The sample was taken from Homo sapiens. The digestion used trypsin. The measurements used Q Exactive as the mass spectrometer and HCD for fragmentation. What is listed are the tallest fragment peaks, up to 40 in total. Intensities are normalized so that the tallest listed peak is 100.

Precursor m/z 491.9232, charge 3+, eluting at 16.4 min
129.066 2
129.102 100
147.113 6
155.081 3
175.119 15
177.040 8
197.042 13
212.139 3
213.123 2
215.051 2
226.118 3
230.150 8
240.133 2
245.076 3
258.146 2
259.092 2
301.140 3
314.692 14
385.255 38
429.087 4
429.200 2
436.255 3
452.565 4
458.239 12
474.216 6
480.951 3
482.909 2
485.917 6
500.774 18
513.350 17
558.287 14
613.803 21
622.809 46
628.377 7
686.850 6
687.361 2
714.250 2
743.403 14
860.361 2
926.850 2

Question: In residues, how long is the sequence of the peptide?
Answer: The peptide has 12 residues.

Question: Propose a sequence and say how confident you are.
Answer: TKEDEKDDKPIR (0.99)

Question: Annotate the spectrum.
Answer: 175.119 = y1+ +R, 385.255 = y3+ +PI, 513.350 = y4+ +K, 628.377 = y5+ +D, 314.692 = y5++, 743.403 = y6+ +D, 436.255 = y7++ +K, 500.774 = y8++ +E, 558.287 = y9++ +D, 622.809 = y10++ +E, 686.850 = y11++ +K, 458.239 = y11+++, 230.150 = b2+ +TK, 474.216 = b4+ +ED, 613.803 = y10-H2O++, 212.139 = b2-H2O+, 213.123 = b2-NH3+, 485.917 = parent-H2O+++, 240.133 = int. KE-H2O, 245.076 = int. ED, 258.146 = int. KE